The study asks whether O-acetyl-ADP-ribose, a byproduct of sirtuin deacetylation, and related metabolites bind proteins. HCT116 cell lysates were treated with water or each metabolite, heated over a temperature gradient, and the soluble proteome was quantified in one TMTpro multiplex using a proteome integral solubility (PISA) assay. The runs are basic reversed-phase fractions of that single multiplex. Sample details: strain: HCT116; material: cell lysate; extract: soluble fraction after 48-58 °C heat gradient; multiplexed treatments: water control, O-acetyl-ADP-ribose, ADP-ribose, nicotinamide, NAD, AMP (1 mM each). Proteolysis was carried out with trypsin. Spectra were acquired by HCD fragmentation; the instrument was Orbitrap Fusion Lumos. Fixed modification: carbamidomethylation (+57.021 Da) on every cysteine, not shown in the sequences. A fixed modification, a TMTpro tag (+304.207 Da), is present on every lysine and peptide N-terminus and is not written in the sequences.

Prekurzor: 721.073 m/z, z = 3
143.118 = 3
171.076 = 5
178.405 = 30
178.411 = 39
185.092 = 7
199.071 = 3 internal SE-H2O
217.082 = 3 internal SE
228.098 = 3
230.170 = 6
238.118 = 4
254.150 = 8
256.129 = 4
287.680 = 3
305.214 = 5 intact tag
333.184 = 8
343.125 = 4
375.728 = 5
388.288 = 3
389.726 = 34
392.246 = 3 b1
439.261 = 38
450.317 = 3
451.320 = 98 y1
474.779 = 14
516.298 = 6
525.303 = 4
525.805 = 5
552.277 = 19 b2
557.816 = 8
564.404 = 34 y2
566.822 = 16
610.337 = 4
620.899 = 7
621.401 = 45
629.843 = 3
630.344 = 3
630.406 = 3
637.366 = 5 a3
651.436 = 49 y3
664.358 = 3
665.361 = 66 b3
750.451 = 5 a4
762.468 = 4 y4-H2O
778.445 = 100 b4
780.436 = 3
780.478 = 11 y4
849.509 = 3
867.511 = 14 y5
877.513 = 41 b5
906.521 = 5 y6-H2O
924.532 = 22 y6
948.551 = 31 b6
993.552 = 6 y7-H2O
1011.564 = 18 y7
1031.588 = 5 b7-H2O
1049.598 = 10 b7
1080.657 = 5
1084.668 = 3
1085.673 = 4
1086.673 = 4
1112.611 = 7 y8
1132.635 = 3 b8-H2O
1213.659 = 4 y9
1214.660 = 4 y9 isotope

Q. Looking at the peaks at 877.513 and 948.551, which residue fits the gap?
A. Spacing 71.038 -> alanine (A), residue mass 71.037.

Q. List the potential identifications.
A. SCLIVATTSGSESIK
Conf.: 99%

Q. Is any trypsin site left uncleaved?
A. Count: 0.